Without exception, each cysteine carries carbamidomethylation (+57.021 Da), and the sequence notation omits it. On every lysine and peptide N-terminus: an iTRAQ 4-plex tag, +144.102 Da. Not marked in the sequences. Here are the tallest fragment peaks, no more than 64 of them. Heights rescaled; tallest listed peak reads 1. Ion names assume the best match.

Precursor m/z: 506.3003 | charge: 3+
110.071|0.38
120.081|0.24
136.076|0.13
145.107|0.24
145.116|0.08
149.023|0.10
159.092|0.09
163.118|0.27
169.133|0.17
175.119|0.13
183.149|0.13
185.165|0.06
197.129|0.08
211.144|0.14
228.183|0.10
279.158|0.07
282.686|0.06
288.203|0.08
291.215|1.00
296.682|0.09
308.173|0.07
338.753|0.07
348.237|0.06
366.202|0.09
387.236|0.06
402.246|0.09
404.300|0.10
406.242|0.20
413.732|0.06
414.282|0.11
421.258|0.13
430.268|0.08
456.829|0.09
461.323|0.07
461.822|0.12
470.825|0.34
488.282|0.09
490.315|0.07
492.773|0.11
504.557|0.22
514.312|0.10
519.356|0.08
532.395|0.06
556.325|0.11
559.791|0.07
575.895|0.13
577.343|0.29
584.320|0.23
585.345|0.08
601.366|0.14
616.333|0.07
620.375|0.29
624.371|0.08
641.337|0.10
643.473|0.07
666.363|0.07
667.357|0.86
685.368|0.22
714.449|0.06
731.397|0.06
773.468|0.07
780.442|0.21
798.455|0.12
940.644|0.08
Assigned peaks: 291.22 is y1 +K, 406.24 is y2 +D, 620.38 is y4 +IT, 308.17 is b1 +Y, 421.26 is b2 +L, 584.32 is b3 +Y, 685.37 is b4 +T, 798.46 is b5 +L, 667.36 is b4-H2O, 780.44 is b5-H2O, 556.33 is a3, 136.08 is imm Y
Assignment: YLYTLVITDK, probability 99%
Modified residues: only the fixed ones
Species: Homo sapiens
Stretches of unproven order: I7-T8

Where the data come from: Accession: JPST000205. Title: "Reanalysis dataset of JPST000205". Sample origin: Homo sapiens. Conditions of this sample: strain: HCT116; material: cells; health: colorectal cancer; itraq mix: metastatic clone (116, 117) vs non-metastatic parent clone (114, 115). For digestion, trypsin was used. The mass spectrometer used for acquisition was LTQ Orbitrap Velos.